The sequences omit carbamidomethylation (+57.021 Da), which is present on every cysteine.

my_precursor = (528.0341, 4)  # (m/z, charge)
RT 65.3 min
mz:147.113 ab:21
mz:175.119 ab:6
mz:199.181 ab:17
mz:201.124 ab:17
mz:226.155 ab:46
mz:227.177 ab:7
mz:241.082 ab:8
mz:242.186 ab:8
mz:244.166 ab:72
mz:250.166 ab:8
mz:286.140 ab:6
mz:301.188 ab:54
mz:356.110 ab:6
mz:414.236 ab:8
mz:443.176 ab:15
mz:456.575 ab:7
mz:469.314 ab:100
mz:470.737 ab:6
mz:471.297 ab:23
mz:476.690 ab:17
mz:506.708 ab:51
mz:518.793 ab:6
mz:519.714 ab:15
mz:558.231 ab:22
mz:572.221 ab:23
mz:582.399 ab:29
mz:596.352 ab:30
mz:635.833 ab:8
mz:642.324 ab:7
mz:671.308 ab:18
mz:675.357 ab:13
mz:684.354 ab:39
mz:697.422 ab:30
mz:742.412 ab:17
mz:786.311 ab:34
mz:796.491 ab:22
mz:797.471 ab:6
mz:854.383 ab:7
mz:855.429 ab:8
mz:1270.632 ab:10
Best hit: LKN[Deamidated]GLSQPSEEEVDIPKPK
Probability correct: 95%
Theoretical neutral mass: 2108.1001 Da; Matched intensity: 57%; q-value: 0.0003; Neutral mass: 2108.107 Da; Residues the ladder does not order: L1-K2, N3-G4, L5-Q7, S9-E12, P16-K17
Annotated peaks: {"y1": 147.113, "LS internal": 201.124, "y2-18": 226.155, "b2": 242.186, "y2": 244.166, "N[Deamidated]GL internal": 286.140, "b4": 414.236, "PSEE internal": 443.176, "y12(3+)": 456.575, "y4": 469.314, "y9-18(2+)": 518.793, "PSEEE internal": 572.221, "y5": 582.399, "y11(2+)": 635.833, "y12-18(2+)": 675.357, "y12(2+)": 684.354, "y6": 697.422, "b7": 742.412, "y7": 796.491}

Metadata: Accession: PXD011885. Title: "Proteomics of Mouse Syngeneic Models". The sample originates from Mus musculus. Lysis in 100 mM sodium carbonate; 20,000 g pellet as membrane fraction solubilised in RIPA; FASP digestion with trypsin/LysC; nano-LC C18 EASY-Spray column on Q Exactive, label-free (LFQ). The proteins were cleaved with trypsin. MS2 spectra: HCD, acquired on Q Exactive.